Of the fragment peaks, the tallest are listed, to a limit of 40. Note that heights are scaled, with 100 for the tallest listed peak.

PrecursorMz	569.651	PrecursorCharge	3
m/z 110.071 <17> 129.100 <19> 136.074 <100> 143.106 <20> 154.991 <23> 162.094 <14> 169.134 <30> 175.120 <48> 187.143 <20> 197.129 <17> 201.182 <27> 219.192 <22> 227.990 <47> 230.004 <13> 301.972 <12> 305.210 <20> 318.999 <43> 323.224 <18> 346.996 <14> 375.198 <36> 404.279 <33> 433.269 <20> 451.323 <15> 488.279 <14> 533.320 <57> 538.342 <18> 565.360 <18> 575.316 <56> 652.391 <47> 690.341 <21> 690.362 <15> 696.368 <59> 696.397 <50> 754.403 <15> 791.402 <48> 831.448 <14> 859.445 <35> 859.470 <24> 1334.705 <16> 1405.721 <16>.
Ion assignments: 136.074 [imm(Y)], 533.320 [b2], 696.397 [b3], 652.391 [y4], 859.445 [b4], 404.279 [b1], 305.210 [cleaved tag], 565.360 [y3], 451.323 [y1], 831.448 [a4]
Ranking:
1) (+304.21)-VEYYPVSGGK(+304.21), 0.90
Modifications: an iTRAQ 8-plex tag on the N-terminus and an iTRAQ 8-plex tag on K10
Elemental formula: C65[13C]14H123N17[15N]2O22
Calculated monoisotopic mass: 1705.9500 Da
Explained intensity: 34%
Observed mass: 1705.931 Da

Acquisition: The sample material stems from Felis catus. Sample conditions: time: 7 days post-infection. Enzyme: trypsin. Data were collected on TripleTOF 5600.